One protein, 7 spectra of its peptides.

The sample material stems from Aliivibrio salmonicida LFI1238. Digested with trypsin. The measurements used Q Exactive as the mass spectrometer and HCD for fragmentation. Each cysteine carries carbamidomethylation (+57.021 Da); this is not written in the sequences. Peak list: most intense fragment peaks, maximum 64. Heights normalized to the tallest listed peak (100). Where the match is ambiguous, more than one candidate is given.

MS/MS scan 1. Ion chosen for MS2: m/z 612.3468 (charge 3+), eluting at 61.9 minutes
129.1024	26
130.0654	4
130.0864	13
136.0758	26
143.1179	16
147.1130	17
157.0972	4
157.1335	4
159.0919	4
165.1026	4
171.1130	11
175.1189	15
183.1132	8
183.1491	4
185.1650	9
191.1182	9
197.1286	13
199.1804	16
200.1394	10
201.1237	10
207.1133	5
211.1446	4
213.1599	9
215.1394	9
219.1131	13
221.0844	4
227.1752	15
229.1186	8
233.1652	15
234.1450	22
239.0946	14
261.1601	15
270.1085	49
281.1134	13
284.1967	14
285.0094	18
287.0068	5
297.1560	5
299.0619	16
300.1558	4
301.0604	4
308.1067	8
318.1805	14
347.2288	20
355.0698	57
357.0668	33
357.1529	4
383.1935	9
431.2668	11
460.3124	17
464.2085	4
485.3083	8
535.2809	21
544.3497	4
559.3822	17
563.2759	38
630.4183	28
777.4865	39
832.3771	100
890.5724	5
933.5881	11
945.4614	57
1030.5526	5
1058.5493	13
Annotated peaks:
129.1024	y1-H2O
130.0864	y1-NH3
147.1130	y1
234.1450	y2
270.1085	internal PGD
284.1967	internal AVL
318.1805	internal FAV
347.2288	y3
383.1935	internal PGDL
431.2668	internal LFAV
460.3124	y4
464.2085	b3
535.2809	a4
559.3822	y5
563.2759	b4
630.4183	y6
777.4865	y7
832.3771	b7
890.5724	y8
945.4614	b8
1030.5526	a9
1058.5493	b9
Top hit: RFCVPGDLLFAVLLSK
Assignment confidence: 99%

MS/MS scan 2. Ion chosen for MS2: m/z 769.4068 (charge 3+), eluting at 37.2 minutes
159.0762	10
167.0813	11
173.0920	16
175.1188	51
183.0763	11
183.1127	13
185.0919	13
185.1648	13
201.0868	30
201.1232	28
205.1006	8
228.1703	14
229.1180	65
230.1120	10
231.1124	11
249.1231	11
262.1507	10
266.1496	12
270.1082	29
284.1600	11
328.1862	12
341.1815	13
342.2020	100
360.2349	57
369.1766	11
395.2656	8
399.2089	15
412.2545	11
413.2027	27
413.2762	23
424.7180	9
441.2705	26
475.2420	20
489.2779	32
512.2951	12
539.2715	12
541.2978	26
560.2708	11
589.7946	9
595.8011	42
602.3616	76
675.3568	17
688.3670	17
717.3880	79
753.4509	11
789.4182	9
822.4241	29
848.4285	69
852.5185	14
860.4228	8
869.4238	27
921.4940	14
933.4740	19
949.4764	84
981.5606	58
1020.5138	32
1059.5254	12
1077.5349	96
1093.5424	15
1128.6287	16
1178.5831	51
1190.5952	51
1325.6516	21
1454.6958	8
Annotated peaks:
159.0762	internal TG
167.0813	internal PS-H2O
173.0920	internal AT
175.1188	y1
185.0919	internal PS
201.1232	a2
228.1703	internal VK
229.1180	b2
230.1120	internal TGA
231.1124	internal FT-H2O
249.1231	internal FT
266.1496	internal PSV-H2O
284.1600	internal PSV
328.1862	internal DLV
342.2020	b3
360.2349	y3
412.2545	internal VKPS
413.2027	internal PSVE
413.2762	a4
424.7180	y7^2
441.2705	b4
475.2420	y8^2
489.2779	y4
539.2715	y10^2
560.2708	internal PSVEF
589.7946	y11^2
602.3616	y5
717.3880	y6
753.4509	b7
848.4285	y7
852.5185	b8
860.4228	y16-H2O^2
869.4238	y16^2
933.4740	y17^2
949.4764	y8
981.5606	b9
1020.5138	y9
1059.5254	y10-H2O
1077.5349	y10
1128.6287	b10
1178.5831	y11
1325.6516	y12
1454.6958	y13
Top hit: LDLVKPSVEFTGATMDIEGKR
Assignment confidence: 99%

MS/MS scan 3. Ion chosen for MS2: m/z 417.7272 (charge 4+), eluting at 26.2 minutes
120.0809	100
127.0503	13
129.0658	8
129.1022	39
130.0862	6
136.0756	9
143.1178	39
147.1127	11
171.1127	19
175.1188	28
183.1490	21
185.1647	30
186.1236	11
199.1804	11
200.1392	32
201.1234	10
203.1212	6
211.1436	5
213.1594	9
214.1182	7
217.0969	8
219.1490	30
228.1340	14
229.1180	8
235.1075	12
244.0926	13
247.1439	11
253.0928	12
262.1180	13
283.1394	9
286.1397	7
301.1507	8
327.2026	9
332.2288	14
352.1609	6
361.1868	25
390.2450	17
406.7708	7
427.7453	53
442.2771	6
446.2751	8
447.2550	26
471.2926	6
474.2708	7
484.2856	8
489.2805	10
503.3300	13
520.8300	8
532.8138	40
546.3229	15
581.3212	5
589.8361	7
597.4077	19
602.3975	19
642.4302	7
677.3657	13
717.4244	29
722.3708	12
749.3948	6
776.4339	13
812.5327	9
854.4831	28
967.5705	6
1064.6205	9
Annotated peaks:
120.0809	immonium F
129.0658	internal AG
143.1178	a2
171.1127	b2
175.1188	y1
183.1490	internal PI-CO
185.1647	internal VI-CO
200.1392	a3
201.1234	internal IS
211.1436	internal PI
213.1594	internal VI
228.1340	b3
244.0926	internal AGD
253.0928	internal HD
262.1180	internal FN
352.1609	internal HDV
390.2450	y3
427.7453	y7^2
484.2856	y8^2
503.3300	y4
532.8138	y9^2
581.3212	y10-NH3^2
589.8361	y10^2
602.3975	y5
717.4244	y6
749.3948	y13^2
854.4831	y7
967.5705	y8
1064.6205	y9
Top hit: VAGDFNPIHDVISKR
Assignment confidence: 99%
Apparently also in the isolation window: FVNIVMVDGKK [z=3] - y1 147.1127, b2 247.1439, y3 332.2288, b3 361.1868, y4 447.2550, b4 474.2708, y5 546.3229, y6 677.3657, y7 776.4339

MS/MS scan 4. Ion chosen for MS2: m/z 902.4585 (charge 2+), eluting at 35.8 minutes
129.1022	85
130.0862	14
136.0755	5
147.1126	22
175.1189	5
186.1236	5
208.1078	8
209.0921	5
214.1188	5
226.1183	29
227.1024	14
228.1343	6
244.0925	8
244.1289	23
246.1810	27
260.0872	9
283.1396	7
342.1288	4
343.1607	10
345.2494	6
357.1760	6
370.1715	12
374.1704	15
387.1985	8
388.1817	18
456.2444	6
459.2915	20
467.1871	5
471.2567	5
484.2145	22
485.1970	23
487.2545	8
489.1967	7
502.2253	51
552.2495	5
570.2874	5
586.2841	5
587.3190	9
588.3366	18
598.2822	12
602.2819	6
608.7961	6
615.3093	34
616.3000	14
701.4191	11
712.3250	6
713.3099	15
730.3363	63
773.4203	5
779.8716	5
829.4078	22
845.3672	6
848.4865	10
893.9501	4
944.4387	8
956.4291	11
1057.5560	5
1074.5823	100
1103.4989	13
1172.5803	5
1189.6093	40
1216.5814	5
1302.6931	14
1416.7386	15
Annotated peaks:
129.1022	y1-H2O
130.0862	y1-NH3
147.1126	y1
186.1236	internal NV-CO
209.0921	internal PE-H2O
214.1188	internal NV
227.1024	internal PE
228.1343	internal NI
244.0925	internal EN
244.1289	internal DK
246.1810	y2
260.0872	b3
342.1288	internal DPE
343.1607	internal NID
345.2494	y3
357.1760	internal IEN
370.1715	b4-H2O
374.1704	internal PEF
388.1817	b4
456.2444	internal IENV
459.2915	y4
471.2567	internal DKNI
484.2145	b5-H2O
485.1970	b5-NH3
487.2545	internal PEFI
489.1967	internal DPEF
502.2253	b5
552.2495	b10^2
588.3366	y5
598.2822	b6-NH3
608.7961	b11^2
615.3093	b6
616.3000	internal PEFIE
701.4191	y6
712.3250	b7-H2O
713.3099	b7-NH3
730.3363	b7
779.8716	b14^2
829.4078	b15^2
848.4865	y7
893.9501	prec-NH3^2
956.4291	b9
1057.5560	y9-NH3
1074.5823	y9
1103.4989	b10
1172.5803	y10-NH3
1189.6093	y10
1216.5814	b11
1302.6931	y11
1416.7386	y12
Top hit: SGDKNIDPEFIENVVK
Assignment confidence: 99%

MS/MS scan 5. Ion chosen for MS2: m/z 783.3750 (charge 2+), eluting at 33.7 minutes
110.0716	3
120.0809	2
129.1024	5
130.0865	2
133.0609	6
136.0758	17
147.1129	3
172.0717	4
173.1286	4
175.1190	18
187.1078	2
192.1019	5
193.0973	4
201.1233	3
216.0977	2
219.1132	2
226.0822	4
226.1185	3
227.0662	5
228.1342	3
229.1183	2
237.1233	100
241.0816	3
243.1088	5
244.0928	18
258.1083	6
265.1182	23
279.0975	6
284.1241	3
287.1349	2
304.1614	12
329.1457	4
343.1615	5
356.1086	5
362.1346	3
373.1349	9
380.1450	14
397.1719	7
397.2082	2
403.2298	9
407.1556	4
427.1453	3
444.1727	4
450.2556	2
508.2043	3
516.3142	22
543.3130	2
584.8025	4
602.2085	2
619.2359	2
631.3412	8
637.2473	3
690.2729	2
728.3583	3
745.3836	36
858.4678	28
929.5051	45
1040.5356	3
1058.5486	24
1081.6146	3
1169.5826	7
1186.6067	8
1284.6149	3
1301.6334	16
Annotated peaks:
136.0758	immonium Y
175.1190	y1
201.1233	internal DL-CO
216.0977	internal DQ-CO
228.1342	internal IN
229.1183	internal DL
237.1233	a2
244.0928	internal DQ
258.1083	internal QE
265.1182	b2
279.0975	internal YD
287.1349	y2-NH3
304.1614	y2
329.1457	internal QEA
343.1615	internal IND
362.1346	b3-H2O
373.1349	internal DQE
380.1450	b3
403.2298	y3
407.1556	internal YDQ
444.1727	internal DQEA
508.2043	b4
516.3142	y4
584.8025	y10-H2O^2
619.2359	b5-H2O
631.3412	y5
637.2473	b5
690.2729	b6-H2O
728.3583	y6-NH3
745.3836	y6
858.4678	y7
929.5051	y8
1040.5356	y9-H2O
1058.5486	y9
1169.5826	y10-NH3
1186.6067	y10
1284.6149	y11-NH3
1301.6334	y11
Top hit: TYDQEAINDLVER
Assignment confidence: 99%

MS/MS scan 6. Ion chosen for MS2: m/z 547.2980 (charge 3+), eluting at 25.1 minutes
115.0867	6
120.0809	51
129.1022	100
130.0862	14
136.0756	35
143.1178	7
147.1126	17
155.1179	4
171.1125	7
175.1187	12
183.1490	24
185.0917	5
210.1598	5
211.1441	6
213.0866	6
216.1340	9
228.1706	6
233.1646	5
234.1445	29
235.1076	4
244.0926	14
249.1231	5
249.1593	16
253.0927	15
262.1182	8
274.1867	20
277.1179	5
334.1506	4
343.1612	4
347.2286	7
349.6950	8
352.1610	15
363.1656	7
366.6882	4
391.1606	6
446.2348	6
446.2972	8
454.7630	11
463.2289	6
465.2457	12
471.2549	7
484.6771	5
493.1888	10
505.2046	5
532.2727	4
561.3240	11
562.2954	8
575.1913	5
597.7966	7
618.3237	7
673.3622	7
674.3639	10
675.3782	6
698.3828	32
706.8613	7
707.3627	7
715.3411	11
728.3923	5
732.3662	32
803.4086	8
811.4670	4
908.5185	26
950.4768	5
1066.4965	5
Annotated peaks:
120.0809	immonium F
129.1022	y1-H2O
130.0862	y1-NH3
143.1178	internal VA-CO
147.1126	y1
171.1125	internal VA
210.1598	b2-H2O
211.1441	b2-NH3
216.1340	y2-H2O
228.1706	b2
234.1445	y2
244.0926	internal AGD
253.0927	internal HD
262.1182	internal FN
343.1612	internal VAGD
347.2286	y3
349.6950	y6^2
352.1610	internal HDV
366.6882	b7^2
391.1606	internal AGDF
446.2972	y4
454.7630	y8^2
463.2289	internal PIHD
465.2457	internal IHDV
471.2549	b5
561.3240	y5
562.2954	internal PIHDV
597.7966	b11^2
618.3237	b6
675.3782	internal PIHDVI
698.3828	y6
706.8613	y13^2
707.3627	y13^2 isotope
715.3411	b7-NH3
732.3662	b7
811.4670	y7
908.5185	y8
Top hit: KVAGDFNPIHDVISK
Assignment confidence: 99%

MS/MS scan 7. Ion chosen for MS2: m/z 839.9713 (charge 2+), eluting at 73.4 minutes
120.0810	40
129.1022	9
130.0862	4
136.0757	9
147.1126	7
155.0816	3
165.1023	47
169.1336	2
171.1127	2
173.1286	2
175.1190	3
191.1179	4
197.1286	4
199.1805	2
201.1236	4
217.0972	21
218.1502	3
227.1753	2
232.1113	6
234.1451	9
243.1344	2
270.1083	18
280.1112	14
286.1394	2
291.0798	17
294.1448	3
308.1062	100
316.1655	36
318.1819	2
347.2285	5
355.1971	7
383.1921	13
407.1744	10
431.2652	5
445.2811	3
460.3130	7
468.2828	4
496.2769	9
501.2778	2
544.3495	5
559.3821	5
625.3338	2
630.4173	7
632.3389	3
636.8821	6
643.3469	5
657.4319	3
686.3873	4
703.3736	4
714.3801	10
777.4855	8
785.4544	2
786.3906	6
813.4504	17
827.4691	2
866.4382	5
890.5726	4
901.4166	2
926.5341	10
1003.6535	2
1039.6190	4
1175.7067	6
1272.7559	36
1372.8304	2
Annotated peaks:
120.0810	immonium F
129.1022	y1-H2O
130.0862	y1-NH3
147.1126	y1
155.0816	internal PG
169.1336	internal VP-CO
171.1127	internal AV
173.1286	internal LS-CO
197.1286	internal VP
199.1805	internal LL-CO
201.1236	internal LS
227.1753	internal LL
234.1451	y2
270.1083	internal PGD
280.1112	a2
286.1394	internal GDL
308.1062	b2
318.1819	internal FAV
347.2285	y3
383.1921	internal PGDL
407.1744	b3
431.2652	internal LFAV
445.2811	internal LLFA
460.3130	y4
496.2769	internal PGDLL
559.3821	y5
630.4173	y6
636.8821	y12^2
643.3469	internal PGDLLF
777.4855	y7
890.5726	y8
1003.6535	y9
1175.7067	y11
1272.7559	y12
Top hit: FCVPGDLLFAVLLSK
Assignment confidence: 90%

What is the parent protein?
DUF3581 domain-containing protein (VSAL_I1766, B6EN40).

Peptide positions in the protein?
KVAGDFNPIHDVISK (27-41), VAGDFNPIHDVISKR (28-42), RFCVPGDLLFAVLLSK (42-57), FCVPGDLLFAVLLSK (43-57), SGDKNIDPEFIENVVK (104-119), LDLVKPSVEFTGATMDIEGKR (163-183), TYDQEAINDLVER (213-225).

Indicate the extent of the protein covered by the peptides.
Covered: 81 of 235 residues = 34%.